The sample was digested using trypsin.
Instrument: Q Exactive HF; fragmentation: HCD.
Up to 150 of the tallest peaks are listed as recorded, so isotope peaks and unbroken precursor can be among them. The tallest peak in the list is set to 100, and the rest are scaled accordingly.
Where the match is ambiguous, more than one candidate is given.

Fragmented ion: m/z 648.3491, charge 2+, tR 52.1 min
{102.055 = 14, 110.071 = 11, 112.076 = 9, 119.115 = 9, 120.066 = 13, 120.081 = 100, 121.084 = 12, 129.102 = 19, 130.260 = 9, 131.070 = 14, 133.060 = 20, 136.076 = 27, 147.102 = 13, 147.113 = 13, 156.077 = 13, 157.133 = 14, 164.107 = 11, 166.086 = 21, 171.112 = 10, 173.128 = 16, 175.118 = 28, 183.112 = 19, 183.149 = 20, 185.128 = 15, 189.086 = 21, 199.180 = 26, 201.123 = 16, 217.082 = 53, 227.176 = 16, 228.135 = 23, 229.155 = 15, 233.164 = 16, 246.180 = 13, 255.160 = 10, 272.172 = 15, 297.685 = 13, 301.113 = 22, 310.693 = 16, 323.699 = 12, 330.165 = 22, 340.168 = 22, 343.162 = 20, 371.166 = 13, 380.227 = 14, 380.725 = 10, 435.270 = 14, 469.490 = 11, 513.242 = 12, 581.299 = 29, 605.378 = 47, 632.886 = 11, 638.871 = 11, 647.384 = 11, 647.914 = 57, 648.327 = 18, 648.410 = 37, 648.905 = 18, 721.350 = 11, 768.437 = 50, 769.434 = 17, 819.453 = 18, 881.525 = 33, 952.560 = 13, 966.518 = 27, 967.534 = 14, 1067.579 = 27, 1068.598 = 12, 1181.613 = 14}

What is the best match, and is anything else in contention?
TDIFSLEMLVK
ID confidence: 0.98
Next best: n/a

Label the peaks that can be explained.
{"102.06": "imm. E", "120.08": "imm. F", "121.08": "imm. F iso1", "129.10": "y1-H2O", "147.11": "y1", "189.09": "a2", "217.08": "b2", "229.16": "y2-NH3", "246.18": "y2", "330.17": "b3", "819.45": "y7", "966.52": "y8"}

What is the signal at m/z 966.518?
Peak m/z 966.518 -> y8: the last 8 residues (FSLEMLVK), charge 1+.

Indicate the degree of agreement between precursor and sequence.
Taking 648.3494 as the calculated m/z, the error equals -0.5 ppm.